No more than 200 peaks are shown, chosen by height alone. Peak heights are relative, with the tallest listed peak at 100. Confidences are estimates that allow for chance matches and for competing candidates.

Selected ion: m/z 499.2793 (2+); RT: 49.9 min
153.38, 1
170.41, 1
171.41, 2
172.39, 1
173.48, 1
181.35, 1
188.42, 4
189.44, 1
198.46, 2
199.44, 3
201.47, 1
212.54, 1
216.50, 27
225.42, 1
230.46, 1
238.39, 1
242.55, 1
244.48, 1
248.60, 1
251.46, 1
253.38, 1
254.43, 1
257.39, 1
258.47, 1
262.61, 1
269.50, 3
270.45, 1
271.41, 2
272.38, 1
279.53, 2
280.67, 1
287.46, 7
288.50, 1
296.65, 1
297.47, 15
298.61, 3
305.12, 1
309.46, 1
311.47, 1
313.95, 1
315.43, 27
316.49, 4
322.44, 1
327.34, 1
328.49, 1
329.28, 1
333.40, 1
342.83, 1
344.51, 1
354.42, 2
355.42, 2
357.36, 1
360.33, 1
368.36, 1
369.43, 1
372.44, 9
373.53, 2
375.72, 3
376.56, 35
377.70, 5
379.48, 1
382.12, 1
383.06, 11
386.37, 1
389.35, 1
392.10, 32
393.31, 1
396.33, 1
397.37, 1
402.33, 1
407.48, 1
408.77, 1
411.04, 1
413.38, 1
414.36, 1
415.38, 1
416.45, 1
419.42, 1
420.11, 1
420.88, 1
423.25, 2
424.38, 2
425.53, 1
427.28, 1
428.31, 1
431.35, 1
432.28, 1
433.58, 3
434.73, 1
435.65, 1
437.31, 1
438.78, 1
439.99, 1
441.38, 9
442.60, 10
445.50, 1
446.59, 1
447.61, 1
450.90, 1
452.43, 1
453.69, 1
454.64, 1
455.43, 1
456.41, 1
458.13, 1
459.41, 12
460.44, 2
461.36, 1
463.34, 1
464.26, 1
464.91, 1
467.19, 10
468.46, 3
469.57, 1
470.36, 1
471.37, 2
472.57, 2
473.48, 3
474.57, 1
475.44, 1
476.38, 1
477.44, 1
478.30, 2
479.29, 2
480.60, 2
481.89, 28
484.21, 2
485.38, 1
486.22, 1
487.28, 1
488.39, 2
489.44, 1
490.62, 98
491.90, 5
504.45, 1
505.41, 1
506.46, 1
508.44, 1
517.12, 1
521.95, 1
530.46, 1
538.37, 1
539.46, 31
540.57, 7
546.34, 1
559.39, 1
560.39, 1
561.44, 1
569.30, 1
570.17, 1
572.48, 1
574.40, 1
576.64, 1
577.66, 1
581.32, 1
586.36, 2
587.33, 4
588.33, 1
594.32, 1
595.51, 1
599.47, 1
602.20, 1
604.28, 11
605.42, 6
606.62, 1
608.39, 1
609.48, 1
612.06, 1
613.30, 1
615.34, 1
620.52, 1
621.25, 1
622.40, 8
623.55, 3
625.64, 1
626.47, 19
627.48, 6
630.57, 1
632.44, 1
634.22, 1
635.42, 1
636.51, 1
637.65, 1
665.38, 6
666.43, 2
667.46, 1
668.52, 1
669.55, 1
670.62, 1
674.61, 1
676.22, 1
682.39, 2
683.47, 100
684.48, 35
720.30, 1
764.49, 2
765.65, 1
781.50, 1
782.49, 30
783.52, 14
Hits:
* NTVGSYK[TMT6plex] - high
PTMs: a TMT 6/10/11-plex tag on K7; Elemental formula: C41[13C]4H73N10[15N]O14; Mass error: -0.3 ppm; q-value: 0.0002; Source protein: Adhesion G protein-coupled receptor E5 (Adgre5, Q9Z0M6); Species: Mus musculus; Measured neutral mass: 996.544 Da; Residues whose order the peaks leave open: none
Fragment matches: 216.50 [b2]; 287.46 [a3]; 297.47 [b3-H2O]; 315.43 [b3]; 354.42 [b4-H2O]; 372.44 [b4]; 373.53 [b4 13C]; 376.56 [y1]; 377.70 [y1 13C]; 383.06 [y5-H2O²⁺]; 392.10 [y5²⁺]; 441.38 [b5-H2O]; 442.60 [y6²⁺]; 459.41 [b5]; 460.44 [b5 13C]; 490.62 [precursor-H2O²⁺]; 539.46 [y2]; 540.57 [y2 13C]; 604.28 [b6-H2O]; 622.40 [b6]; 623.55 [b6 13C]; 626.47 [y3]; 627.48 [y3 13C]; 683.47 [y4]; 684.48 [y4 13C]; 782.49 [y5]; 783.52 [y5 13C]

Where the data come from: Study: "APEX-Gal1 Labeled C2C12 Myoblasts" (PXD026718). Sample from Mus musculus. Enzyme: trypsin. How were the spectra acquired? On Orbitrap Fusion, using CID. Fragment masses are of low resolution, good to about 0.5 m/z.